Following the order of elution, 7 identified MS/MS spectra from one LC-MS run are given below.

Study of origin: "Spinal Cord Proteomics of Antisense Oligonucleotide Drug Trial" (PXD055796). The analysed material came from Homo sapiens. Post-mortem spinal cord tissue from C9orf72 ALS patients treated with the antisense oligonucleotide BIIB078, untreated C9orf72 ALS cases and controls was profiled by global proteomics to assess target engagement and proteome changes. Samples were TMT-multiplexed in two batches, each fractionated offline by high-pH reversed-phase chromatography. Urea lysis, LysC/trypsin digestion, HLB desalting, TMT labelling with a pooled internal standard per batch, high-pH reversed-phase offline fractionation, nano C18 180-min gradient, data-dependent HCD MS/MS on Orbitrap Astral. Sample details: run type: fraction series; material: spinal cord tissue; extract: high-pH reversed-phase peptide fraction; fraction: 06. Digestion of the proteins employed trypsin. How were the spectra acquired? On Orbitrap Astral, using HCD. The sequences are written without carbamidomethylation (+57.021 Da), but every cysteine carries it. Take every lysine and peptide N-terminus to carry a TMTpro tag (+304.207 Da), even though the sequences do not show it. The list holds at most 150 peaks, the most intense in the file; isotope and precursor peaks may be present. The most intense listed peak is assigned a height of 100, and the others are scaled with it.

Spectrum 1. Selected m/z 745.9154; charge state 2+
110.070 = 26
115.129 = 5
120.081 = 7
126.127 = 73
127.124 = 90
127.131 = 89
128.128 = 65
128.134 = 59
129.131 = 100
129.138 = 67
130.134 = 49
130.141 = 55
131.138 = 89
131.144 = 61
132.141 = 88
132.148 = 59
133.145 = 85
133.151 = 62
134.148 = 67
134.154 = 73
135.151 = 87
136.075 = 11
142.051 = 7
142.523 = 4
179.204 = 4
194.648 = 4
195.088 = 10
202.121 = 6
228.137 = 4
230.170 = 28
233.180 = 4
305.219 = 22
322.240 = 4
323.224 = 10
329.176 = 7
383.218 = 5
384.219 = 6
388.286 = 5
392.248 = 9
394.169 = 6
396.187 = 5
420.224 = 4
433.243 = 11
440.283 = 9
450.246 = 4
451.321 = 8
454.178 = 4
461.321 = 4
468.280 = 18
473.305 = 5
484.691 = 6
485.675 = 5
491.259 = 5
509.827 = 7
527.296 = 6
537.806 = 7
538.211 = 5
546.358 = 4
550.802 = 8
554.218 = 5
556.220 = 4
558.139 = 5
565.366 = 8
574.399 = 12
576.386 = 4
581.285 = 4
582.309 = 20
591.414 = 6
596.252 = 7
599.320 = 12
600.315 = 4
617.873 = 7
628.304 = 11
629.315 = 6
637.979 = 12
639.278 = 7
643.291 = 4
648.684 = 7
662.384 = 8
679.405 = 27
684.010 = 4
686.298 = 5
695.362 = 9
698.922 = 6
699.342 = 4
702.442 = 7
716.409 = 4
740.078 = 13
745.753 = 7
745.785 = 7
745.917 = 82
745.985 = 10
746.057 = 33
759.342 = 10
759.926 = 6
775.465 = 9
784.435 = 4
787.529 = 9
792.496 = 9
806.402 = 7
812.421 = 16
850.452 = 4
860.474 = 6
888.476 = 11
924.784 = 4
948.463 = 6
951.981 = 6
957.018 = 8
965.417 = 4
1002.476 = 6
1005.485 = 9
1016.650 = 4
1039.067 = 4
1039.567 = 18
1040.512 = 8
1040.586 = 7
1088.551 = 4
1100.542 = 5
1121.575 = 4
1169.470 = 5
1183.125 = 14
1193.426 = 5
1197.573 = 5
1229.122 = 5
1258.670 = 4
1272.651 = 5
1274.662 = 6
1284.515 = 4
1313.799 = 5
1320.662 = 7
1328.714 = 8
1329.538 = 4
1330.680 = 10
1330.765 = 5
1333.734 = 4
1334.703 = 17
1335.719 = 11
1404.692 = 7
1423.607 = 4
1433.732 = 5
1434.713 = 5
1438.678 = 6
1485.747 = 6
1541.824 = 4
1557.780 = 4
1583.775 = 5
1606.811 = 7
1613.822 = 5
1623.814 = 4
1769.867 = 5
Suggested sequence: YCALNNK 0.99
Modified residues: only the fixed ones; Bonds covered: 6 of 6; Organism: Homo sapiens
What each peak is: y1 at 451.321 | y2 at 565.366 | y3 at 679.405 | y4 at 792.496 | b1 at 468.280 | b2 at 628.304 | b3 at 699.342 | b4 at 812.421 | b6 at 1040.512 | y3-NH3 at 662.384 | y4-NH3 at 775.465 | a1 at 440.283 | a2 at 600.315 | a4 at 784.435 | prec++ at 745.917 | Imm-Y at 136.075 | reporter ion at 126.127 | reporter ion at 127.124 | reporter ion at 127.131 | reporter ion at 128.128 | reporter ion at 128.134 | reporter ion at 129.131 | reporter ion at 129.138 | reporter ion at 130.134 | reporter ion at 130.141 | reporter ion at 131.138 | reporter ion at 131.144 | reporter ion at 132.141 | reporter ion at 132.148 | reporter ion at 133.145 | reporter ion at 133.151 | reporter ion at 134.148 | reporter ion at 134.154 | reporter ion at 135.151

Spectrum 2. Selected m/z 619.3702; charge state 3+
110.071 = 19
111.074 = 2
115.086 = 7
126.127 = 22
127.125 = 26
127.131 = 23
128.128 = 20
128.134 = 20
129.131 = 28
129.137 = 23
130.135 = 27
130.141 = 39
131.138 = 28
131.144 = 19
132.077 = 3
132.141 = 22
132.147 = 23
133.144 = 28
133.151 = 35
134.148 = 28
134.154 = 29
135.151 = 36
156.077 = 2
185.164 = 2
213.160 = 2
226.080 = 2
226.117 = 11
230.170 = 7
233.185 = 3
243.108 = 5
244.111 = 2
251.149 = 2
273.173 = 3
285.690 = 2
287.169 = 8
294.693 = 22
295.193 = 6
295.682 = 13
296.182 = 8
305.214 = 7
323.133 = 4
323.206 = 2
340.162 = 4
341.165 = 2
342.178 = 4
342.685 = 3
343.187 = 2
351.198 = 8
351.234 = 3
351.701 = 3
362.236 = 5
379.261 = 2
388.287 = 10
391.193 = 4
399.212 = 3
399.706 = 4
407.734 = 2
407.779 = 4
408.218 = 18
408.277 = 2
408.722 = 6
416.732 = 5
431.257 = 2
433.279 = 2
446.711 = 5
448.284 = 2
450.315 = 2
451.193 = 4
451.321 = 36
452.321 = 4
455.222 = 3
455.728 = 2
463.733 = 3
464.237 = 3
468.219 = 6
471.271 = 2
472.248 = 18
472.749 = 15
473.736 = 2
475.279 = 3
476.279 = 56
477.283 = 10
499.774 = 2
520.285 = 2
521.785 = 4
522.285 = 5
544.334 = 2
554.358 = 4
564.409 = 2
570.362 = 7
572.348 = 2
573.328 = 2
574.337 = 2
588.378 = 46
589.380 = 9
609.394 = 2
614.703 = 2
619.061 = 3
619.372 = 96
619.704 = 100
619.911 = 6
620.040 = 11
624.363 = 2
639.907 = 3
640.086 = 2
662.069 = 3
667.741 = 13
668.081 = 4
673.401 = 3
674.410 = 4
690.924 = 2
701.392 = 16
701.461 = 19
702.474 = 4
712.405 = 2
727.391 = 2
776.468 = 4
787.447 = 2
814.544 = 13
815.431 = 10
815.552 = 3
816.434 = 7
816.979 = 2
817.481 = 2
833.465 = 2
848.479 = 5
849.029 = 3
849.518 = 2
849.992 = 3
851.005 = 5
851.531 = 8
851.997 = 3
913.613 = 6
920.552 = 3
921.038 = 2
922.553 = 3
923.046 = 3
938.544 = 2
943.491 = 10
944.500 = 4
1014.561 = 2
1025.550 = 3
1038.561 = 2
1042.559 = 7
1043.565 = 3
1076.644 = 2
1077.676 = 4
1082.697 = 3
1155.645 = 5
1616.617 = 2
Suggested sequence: GNPQNQVLLHK 0.99
Modified residues: only the fixed ones; Bonds covered: 10 of 10; Organism: Homo sapiens
What each peak is: y1 at 451.321 | y2 at 588.378 | y2++ at 294.693 | y3 at 701.461 | y3++ at 351.234 | y4 at 814.544 | y4++ at 407.779 | y5 at 913.613 | y9++ at 690.924 | b1 at 362.236 | b2 at 476.279 | b3 at 573.328 | b4 at 701.392 | b5 at 815.431 | b6 at 943.491 | b7 at 1042.559 | b8 at 1155.645 | a2 at 448.284 | a7 at 1014.561 | prec+++ at 619.372 | int. VL-CO at 185.164 | int. VL at 213.160 | int. PQ at 226.117 | int. QN at 243.108 | int. LH at 251.149 | int. NPQ at 340.162 | int. NQV at 342.178 | int. PQNQ at 468.219 | Imm-H at 110.071 | cleaved tag at 305.214 | reporter ion at 126.127 | reporter ion at 127.125 | reporter ion at 127.131 | reporter ion at 128.128 | reporter ion at 128.134 | reporter ion at 129.131 | reporter ion at 129.137 | reporter ion at 130.135 | reporter ion at 130.141 | reporter ion at 131.138 | reporter ion at 131.144 | reporter ion at 132.141 | reporter ion at 132.147 | reporter ion at 133.144 | reporter ion at 133.151 | reporter ion at 134.148 | reporter ion at 134.154 | reporter ion at 135.151 | Imm-H isotope at 111.074 | int. QN isotope at 244.111 | y2++ isotope at 295.193 | int. NPQ isotope at 341.165 | y4++ isotope at 408.277 | y1 isotope at 452.321 | b2 isotope at 477.283 | y2 isotope at 589.380 | prec+++ isotope at 619.704 | prec+++ 2nd isotope at 620.040 | y4 isotope at 815.552 | b5 isotope at 816.434 | b6 isotope at 944.500 | b7 isotope at 1043.565

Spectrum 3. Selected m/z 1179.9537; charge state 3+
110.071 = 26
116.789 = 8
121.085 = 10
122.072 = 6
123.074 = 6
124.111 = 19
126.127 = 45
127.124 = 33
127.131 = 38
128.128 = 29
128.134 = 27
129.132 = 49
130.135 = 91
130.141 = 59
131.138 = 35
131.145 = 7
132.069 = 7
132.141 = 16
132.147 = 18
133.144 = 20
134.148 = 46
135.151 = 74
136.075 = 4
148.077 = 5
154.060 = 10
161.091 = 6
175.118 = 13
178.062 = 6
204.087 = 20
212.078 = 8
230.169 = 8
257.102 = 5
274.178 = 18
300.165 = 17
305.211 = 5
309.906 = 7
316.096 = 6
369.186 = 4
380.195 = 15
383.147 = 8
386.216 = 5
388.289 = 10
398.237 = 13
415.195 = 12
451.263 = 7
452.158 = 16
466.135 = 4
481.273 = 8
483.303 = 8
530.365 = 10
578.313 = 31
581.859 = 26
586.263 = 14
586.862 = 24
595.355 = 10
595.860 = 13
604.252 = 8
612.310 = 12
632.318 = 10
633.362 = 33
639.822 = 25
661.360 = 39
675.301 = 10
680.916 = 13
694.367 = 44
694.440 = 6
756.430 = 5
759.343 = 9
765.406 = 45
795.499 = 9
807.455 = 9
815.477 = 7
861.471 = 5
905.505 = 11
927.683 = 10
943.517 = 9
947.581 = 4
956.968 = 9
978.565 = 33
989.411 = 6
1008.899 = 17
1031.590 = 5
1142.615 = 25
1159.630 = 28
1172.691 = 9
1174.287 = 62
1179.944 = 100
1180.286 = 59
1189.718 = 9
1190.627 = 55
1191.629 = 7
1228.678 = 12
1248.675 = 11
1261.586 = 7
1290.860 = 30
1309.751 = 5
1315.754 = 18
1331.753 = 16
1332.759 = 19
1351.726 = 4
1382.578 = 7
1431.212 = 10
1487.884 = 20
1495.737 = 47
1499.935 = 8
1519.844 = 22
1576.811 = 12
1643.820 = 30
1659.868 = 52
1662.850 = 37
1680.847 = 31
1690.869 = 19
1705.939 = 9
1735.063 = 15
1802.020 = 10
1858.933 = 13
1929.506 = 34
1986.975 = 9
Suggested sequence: ANGNPKPTVQWM[Oxidation]VNGEPLQSAPPNPNR 0.90
Modified residues: oxidation on M12; Bonds covered: 9 of 26; Organism: Homo sapiens
What each peak is: y1 at 175.118 | y3 at 386.216 | y6 at 694.367 | y7 at 765.406 | y11 at 1190.627 | b4 at 661.360 | b6++ at 595.860 | b9 at 1487.884 | b11 at 1802.020 | b24++ at 1576.811 | y3-NH3 at 369.186 | y18-CH4SO at 1986.975 | b6-H2O at 1172.691 | b6-H2O++ at 586.862 | a4 at 633.362 | prec-NH3+++ at 1174.287 | int. APPN at 380.195 | int. PTVQW at 612.310 | reporter ion at 126.127 | reporter ion at 127.124 | reporter ion at 127.131 | reporter ion at 128.128 | reporter ion at 128.134 | reporter ion at 129.132 | reporter ion at 130.135 | reporter ion at 130.141 | reporter ion at 131.138 | reporter ion at 131.145 | reporter ion at 132.141 | reporter ion at 132.147 | reporter ion at 133.144 | reporter ion at 134.148 | reporter ion at 135.151 | y11 isotope at 1191.629

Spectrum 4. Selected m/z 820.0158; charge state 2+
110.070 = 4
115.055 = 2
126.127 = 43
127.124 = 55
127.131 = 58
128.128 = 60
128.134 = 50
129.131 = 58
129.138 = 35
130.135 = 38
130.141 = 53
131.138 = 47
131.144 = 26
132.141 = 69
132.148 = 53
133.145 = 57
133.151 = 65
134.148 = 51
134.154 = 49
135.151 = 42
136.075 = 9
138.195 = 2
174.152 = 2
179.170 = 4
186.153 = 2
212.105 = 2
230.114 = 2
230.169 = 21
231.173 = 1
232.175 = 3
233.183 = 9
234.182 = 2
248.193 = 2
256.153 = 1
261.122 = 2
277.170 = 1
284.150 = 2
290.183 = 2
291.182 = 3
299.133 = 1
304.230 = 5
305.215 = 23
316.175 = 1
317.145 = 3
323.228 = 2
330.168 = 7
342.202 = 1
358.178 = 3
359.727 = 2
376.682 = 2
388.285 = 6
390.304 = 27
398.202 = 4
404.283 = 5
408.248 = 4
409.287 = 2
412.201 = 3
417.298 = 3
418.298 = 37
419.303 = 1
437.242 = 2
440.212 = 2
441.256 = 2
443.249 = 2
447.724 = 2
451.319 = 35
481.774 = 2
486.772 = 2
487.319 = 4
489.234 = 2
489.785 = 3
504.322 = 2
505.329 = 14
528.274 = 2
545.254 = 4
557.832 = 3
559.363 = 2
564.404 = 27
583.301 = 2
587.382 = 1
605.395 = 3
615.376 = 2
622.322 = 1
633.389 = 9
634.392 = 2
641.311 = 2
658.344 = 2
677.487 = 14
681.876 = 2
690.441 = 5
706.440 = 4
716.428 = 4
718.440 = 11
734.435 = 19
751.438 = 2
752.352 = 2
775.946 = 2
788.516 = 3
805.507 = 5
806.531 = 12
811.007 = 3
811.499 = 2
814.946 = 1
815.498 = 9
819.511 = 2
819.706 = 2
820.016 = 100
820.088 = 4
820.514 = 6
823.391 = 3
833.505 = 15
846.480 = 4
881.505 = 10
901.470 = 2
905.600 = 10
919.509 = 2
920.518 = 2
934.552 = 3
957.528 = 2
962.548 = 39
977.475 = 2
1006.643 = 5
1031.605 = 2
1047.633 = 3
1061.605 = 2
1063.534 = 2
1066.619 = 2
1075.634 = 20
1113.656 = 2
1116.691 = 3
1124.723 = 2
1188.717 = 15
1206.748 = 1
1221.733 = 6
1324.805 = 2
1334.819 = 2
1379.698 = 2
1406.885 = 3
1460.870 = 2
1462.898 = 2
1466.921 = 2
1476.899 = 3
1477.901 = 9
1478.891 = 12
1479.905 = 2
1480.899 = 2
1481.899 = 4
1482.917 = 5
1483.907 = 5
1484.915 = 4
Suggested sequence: ISQTVEILK 0.99
Modified residues: only the fixed ones; Bonds covered: 8 of 8; Organism: Homo sapiens
What each peak is: y1 at 451.319 | y2 at 564.404 | y3 at 677.487 | y4 at 806.531 | y5 at 905.600 | y6 at 1006.643 | y8 at 1221.733 | b1 at 418.298 | b2 at 505.329 | b3 at 633.389 | b4 at 734.435 | b5 at 833.505 | b6 at 962.548 | b7 at 1075.634 | b8 at 1188.717 | y4-H2O at 788.516 | y7-H2O at 1116.691 | b2-H2O at 487.319 | b3-H2O at 615.376 | b4-H2O at 716.428 | b5-H2O at 815.498 | a1 at 390.304 | a3 at 605.395 | a4 at 706.440 | a5 at 805.507 | a6 at 934.552 | a7 at 1047.633 | prec-H2O++ at 811.007 | prec-NH3++ at 811.499 | prec++ at 820.016 | int. QT-H2O at 212.105 | int. QT at 230.114 | int. SQT-H2O at 299.133 | int. SQT at 317.145 | int. TVE at 330.168 | int. VEI at 342.202 | int. TVEI at 443.249 | cleaved tag at 305.215 | reporter ion at 126.127 | reporter ion at 127.124 | reporter ion at 127.131 | reporter ion at 128.128 | reporter ion at 128.134 | reporter ion at 129.131 | reporter ion at 129.138 | reporter ion at 130.135 | reporter ion at 130.141 | reporter ion at 131.138 | reporter ion at 131.144 | reporter ion at 132.141 | reporter ion at 132.148 | reporter ion at 133.145 | reporter ion at 133.151 | reporter ion at 134.148 | reporter ion at 134.154 | reporter ion at 135.151 | b1 isotope at 419.303 | b3 isotope at 634.392 | prec++ isotope at 820.514

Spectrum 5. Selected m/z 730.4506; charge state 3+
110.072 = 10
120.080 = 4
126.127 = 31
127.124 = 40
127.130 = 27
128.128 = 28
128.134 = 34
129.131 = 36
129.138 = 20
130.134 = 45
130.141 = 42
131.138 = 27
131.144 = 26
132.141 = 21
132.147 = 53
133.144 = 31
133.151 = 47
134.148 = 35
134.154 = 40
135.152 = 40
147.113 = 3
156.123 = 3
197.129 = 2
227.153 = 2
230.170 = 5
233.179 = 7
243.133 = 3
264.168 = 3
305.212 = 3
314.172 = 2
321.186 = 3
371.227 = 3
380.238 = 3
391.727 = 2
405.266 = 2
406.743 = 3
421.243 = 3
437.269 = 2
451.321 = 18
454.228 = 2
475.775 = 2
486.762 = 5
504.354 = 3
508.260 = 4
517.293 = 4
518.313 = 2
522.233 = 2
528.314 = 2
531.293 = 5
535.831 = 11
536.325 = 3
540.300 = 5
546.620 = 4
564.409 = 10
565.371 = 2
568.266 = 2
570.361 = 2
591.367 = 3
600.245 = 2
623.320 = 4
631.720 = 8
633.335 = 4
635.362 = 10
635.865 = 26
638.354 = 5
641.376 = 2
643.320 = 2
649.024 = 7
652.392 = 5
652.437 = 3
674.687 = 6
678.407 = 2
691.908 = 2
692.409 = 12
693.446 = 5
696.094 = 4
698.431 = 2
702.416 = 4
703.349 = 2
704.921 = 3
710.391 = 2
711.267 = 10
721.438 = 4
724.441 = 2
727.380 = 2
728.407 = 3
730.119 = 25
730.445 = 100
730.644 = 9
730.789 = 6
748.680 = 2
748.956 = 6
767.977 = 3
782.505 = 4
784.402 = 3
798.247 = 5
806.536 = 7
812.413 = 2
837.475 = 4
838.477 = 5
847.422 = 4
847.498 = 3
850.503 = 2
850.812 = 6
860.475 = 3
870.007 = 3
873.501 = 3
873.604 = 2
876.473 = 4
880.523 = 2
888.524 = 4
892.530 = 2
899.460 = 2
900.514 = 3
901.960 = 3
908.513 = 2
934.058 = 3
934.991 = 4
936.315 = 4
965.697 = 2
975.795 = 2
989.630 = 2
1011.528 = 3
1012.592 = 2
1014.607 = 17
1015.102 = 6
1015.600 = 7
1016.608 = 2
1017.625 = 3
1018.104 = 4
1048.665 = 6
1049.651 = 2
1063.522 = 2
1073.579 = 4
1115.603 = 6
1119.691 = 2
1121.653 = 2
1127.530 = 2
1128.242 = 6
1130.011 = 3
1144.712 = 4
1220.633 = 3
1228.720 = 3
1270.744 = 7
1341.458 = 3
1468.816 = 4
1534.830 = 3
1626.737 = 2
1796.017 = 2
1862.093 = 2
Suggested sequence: AKFDAELLEIK 0.99
Modified residues: only the fixed ones; Bonds covered: 7 of 10; Organism: Homo sapiens
What each peak is: y1 at 451.321 | y2 at 564.409 | y3 at 693.446 | y4 at 806.536 | y6 at 1048.665 | y7 at 1119.691 | b4++ at 535.831 | b6 at 1270.744 | b6++ at 635.865 | b7++ at 692.409 | b8++ at 748.956 | b10++ at 870.007 | prec-H2O+++ at 724.441 | int. AEL at 314.172 | Imm-F at 120.080 | reporter ion at 126.127 | reporter ion at 127.124 | reporter ion at 127.130 | reporter ion at 128.128 | reporter ion at 128.134 | reporter ion at 129.131 | reporter ion at 129.138 | reporter ion at 130.134 | reporter ion at 130.141 | reporter ion at 131.138 | reporter ion at 131.144 | reporter ion at 132.141 | reporter ion at 132.147 | reporter ion at 133.144 | reporter ion at 133.151 | reporter ion at 134.148 | reporter ion at 134.154 | reporter ion at 135.152

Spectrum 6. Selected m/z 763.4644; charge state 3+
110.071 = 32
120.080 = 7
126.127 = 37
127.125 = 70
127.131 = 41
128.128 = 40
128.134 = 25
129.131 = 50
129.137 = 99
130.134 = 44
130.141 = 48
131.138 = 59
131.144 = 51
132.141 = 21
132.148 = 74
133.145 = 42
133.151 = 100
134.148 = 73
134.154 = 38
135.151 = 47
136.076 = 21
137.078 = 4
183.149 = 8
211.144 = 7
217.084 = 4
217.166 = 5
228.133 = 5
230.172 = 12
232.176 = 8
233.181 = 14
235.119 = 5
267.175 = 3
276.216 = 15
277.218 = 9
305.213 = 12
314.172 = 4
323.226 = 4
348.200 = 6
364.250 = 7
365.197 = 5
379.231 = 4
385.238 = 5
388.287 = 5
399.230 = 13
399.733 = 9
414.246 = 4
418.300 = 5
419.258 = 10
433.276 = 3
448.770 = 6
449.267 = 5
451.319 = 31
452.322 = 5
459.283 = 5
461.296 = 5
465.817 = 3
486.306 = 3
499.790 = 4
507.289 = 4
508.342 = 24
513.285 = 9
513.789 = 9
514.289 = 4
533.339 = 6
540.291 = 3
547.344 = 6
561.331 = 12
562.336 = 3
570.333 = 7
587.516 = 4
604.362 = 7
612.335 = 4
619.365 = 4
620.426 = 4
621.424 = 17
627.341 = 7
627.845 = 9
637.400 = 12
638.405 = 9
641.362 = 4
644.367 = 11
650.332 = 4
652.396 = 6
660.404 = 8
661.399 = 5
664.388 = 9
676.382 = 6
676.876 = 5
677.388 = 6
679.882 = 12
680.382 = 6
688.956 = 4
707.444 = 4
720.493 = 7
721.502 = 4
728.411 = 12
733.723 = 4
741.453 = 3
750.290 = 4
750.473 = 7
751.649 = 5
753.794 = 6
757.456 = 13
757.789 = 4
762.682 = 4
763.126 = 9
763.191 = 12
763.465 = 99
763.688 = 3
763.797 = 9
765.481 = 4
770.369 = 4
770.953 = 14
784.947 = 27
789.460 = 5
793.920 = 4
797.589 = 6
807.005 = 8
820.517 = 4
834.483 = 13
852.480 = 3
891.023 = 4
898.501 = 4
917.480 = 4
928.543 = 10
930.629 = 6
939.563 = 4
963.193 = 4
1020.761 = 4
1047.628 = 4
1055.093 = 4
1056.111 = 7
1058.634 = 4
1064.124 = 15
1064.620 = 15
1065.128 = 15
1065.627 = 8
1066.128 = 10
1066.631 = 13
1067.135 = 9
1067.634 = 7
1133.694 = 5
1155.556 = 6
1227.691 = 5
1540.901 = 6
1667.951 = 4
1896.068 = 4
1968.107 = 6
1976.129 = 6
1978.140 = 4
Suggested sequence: IEEIRLEGNPIVLGK 0.99
Modified residues: only the fixed ones; Bonds covered: 11 of 14; Organism: Homo sapiens
What each peak is: y1 at 451.319 | y2 at 508.342 | y3 at 621.424 | y4 at 720.493 | y6 at 930.629 | y6++ at 465.817 | y11++ at 750.473 | y12++ at 807.005 | b1 at 418.300 | b2 at 547.344 | b3 at 676.382 | b4 at 789.460 | b6 at 1058.634 | b9++ at 679.882 | b10++ at 728.411 | b11++ at 784.947 | b12 at 1667.951 | b12++ at 834.483 | b13++ at 891.023 | y11-H2O++ at 741.453 | b5-NH3 at 928.543 | b8-NH3 at 1227.691 | prec-H2O+++ at 757.456 | prec+++ at 763.465 | cleaved tag at 305.213 | reporter ion at 126.127 | reporter ion at 127.125 | reporter ion at 127.131 | reporter ion at 128.128 | reporter ion at 128.134 | reporter ion at 129.131 | reporter ion at 129.137 | reporter ion at 130.134 | reporter ion at 130.141 | reporter ion at 131.138 | reporter ion at 131.144 | reporter ion at 132.141 | reporter ion at 132.148 | reporter ion at 133.145 | reporter ion at 133.151 | reporter ion at 134.148 | reporter ion at 134.154 | reporter ion at 135.151 | y1 isotope at 452.322 | b9++ isotope at 680.382 | y4 isotope at 721.502 | prec-H2O+++ isotope at 757.789 | prec+++ isotope at 763.797

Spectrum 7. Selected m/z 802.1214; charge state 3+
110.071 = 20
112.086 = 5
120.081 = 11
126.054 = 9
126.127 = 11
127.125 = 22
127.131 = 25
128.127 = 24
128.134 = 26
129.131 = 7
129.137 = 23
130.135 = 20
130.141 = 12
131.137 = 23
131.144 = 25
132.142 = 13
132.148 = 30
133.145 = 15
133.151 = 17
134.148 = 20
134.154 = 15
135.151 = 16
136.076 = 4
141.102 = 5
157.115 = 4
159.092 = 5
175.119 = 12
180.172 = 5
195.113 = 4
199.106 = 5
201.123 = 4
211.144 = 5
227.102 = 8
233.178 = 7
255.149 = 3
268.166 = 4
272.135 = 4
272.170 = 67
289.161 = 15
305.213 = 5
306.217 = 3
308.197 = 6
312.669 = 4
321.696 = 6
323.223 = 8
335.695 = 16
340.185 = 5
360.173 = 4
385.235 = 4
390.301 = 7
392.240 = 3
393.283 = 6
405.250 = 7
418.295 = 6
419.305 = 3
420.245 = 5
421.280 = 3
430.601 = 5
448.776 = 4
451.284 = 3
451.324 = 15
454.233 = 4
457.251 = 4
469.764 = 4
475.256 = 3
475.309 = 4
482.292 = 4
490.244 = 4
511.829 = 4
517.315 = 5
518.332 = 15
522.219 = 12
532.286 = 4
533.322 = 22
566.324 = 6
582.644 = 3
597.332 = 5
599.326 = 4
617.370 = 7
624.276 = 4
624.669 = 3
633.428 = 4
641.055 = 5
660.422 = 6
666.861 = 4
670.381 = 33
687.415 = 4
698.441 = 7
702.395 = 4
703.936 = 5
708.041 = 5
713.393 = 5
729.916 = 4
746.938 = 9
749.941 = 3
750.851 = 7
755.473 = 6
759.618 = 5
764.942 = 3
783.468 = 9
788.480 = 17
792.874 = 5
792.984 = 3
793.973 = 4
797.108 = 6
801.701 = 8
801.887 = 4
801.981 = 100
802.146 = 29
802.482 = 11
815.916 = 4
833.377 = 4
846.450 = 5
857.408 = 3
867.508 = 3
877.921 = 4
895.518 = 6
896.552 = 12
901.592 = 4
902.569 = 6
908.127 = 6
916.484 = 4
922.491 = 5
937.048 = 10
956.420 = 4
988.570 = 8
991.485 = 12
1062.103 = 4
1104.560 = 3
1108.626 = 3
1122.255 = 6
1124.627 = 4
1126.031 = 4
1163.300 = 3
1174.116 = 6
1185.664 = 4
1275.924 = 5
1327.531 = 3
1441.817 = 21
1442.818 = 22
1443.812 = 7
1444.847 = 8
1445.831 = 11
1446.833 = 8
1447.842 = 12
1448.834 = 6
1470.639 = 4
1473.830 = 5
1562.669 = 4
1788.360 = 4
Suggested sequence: DLHILPPPLIPTPPPDDPR 0.90
Modified residues: only the fixed ones; Bonds covered: 9 of 18; Organism: Homo sapiens
What each peak is: y1 at 175.119 | y2 at 272.170 | y9 at 991.485 | y10 at 1104.560 | b1 at 420.245 | b2 at 533.322 | b3 at 670.381 | b3++ at 335.695 | b4 at 783.468 | b4++ at 392.240 | b5 at 896.552 | b5++ at 448.776 | y2-NH3 at 255.149 | b10-H2O++ at 698.441 | a4 at 755.473 | int. LPP at 308.197 | int. LPPP at 405.250 | int. ILPP at 421.280 | int. PPPLI at 518.332 | int. PPPDD at 522.219 | Imm-H at 110.071 | Imm-R-NH3 at 112.086 | cleaved tag at 305.213 | reporter ion at 126.127 | reporter ion at 127.125 | reporter ion at 127.131 | reporter ion at 128.127 | reporter ion at 128.134 | reporter ion at 129.131 | reporter ion at 129.137 | reporter ion at 130.135 | reporter ion at 130.141 | reporter ion at 131.137 | reporter ion at 131.144 | reporter ion at 132.142 | reporter ion at 132.148 | reporter ion at 133.145 | reporter ion at 133.151 | reporter ion at 134.148 | reporter ion at 134.154 | reporter ion at 135.151